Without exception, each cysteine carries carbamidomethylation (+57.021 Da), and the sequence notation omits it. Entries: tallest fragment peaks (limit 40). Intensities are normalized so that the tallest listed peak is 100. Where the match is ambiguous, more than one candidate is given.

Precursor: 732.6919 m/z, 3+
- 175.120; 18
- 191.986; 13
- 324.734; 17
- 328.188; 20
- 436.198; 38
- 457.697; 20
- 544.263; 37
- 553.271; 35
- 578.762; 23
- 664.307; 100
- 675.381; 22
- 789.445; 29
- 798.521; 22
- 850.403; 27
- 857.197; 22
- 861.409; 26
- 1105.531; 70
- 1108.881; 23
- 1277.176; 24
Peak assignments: 175.120 y1 +R, 436.198 y3 +TC, 664.307 y5 +ID, 850.403 y7 +SV, 1105.531 y10 +PGT, 553.271 y10²⁺, 544.263 y10-H2O²⁺, 328.188 internal VLD
Interpretation: EASFSELVLDPGTSVIDTCR
How sure: good, 90%
Modifications: only the fixed ones; Formula: C93H150N24O35S; Matched intensity: 59%; Protein match: Tyrosine--tRNA ligase, mitochondrial (Yars2, Q8BYL4); Position in protein: 390-409; Organism: Mus musculus; Measured neutral mass: 2195.054 Da; Stretches of unproven order: E1-D10, P11-T13, S14-V15, I16-D17, T18-C19

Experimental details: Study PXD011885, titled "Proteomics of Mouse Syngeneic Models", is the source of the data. organism=Mus musculus. Conditions of this sample: strain: RENCA; tumor type: renal cancer; extract: membrane-enriched fraction. Protease used: trypsin. Peptides were fragmented with HCD and the spectra were recorded on Q Exactive.